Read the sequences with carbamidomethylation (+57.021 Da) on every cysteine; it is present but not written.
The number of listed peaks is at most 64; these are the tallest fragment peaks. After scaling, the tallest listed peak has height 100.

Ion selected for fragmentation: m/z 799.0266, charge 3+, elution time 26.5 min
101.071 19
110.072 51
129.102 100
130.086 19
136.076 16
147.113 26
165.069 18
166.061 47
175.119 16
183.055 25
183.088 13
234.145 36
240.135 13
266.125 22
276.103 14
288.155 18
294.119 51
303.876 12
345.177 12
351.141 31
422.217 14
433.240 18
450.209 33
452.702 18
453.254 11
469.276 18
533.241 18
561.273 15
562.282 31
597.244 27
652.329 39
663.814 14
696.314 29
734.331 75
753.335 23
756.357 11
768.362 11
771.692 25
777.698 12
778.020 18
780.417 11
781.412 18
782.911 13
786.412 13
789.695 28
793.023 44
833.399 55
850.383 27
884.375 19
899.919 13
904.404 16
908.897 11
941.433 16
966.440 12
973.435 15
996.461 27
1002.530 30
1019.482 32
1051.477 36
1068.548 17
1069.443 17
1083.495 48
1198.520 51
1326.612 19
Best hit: [Formyl]-HQGVM[Oxidation]VGMGQKDSYVGDEAQSK, probability 0.80 or something else, probability 0.20
What each peak is:
101.071  imm. Q
110.072  imm. H
129.102  y1-H2O
130.086  y1-NH3
136.076  imm. Y
147.113  y1
166.061  b1
234.145  y2
266.125  a2
294.119  b2
345.177  y3-NH3
351.141  b3
422.217  a4
433.240  y4
450.209  b4
533.241  y10-H2O++
562.282  y5
597.244  b5
663.814  y12++
696.314  b6
734.331  y7
753.335  b7
756.357  y14++
777.698  parent-CH4SO+++
793.023  parent-H2O+++
833.399  y8
850.383  y16++
884.375  b8
899.919  y17++
941.433  y18-CH4SO++
973.435  y18++
996.461  y9
1019.482  y20-CH4SO++
1051.477  y20++
1083.495  y10
1198.520  y11
1326.612  y12

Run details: The sample was taken from Homo sapiens. The sample: material: right atrium biopsy; clinical group: mitral valve regurgitation; fraction: 10. The proteins were cleaved with trypsin. The measurements used Q Exactive as the mass spectrometer and HCD for fragmentation.